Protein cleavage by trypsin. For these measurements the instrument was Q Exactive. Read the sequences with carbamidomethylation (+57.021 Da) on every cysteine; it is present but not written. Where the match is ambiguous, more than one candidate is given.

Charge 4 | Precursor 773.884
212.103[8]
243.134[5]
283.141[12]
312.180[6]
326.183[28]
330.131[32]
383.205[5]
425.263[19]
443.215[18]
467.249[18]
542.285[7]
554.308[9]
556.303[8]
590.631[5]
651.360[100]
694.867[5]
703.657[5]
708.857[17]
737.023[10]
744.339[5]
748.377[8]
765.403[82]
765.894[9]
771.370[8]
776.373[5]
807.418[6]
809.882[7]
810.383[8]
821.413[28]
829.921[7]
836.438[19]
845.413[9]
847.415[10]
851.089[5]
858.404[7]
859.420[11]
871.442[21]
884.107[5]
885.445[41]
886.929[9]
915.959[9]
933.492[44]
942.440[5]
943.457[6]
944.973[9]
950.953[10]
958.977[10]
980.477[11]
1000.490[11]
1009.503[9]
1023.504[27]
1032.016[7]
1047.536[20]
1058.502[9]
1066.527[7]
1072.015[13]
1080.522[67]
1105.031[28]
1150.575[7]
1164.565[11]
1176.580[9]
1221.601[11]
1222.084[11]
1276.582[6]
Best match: unassigned
Neutral mass: 3091.507 Da